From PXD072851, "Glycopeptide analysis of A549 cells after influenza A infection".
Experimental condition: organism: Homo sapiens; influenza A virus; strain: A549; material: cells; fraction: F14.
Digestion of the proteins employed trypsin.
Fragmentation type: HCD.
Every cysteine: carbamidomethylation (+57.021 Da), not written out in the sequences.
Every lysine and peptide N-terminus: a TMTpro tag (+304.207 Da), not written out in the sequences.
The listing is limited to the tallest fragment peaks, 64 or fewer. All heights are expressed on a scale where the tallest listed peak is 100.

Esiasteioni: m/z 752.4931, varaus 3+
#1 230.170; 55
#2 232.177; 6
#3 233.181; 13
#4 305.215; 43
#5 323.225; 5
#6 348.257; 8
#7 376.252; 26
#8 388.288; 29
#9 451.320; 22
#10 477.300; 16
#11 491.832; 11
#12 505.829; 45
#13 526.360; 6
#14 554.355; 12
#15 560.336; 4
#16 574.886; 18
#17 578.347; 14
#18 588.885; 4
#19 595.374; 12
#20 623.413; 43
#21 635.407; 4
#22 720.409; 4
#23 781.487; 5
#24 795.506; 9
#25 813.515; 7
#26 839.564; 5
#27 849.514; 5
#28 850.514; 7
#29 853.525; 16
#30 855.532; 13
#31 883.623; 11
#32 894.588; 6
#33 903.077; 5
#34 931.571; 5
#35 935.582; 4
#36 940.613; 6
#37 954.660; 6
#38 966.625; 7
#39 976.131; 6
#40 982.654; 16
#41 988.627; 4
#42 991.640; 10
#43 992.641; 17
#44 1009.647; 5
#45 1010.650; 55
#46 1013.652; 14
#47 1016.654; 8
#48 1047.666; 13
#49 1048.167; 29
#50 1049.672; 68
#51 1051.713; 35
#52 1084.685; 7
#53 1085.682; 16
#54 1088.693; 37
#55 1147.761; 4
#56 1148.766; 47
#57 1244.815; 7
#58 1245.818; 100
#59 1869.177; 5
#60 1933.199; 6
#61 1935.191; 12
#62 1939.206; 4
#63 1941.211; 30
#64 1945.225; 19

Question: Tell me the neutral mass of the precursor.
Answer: 2254.457 Da; that is (m/z − 1.00728) times 3.

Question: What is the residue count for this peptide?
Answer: 10 residues.

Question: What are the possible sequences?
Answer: ATTKPPPAKK
P(correct): 99%

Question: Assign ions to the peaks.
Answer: 1245.82: y6 | 1010.65: b4 | 1148.77: y5 | 505.83: b4^2+ | 305.22: tag ion | 623.41: y6^2+ | 1051.71: y4 | 376.25: b1 | 451.32: y1 | 574.89: y5^2+ | 992.64: b4-18 | 982.65: a4 | 477.30: b2 | 578.35: b3 | 554.36: b5^2+ | 883.62: y2 | 795.51: internal PPPAK | 348.26: a1 | 940.61: y9^2+ | 954.66: y3 | 526.36: y4^2+ | 903.08: b9^2+ | 839.56: y7^2+ | 560.34: b3-18 | 635.41: internal TTK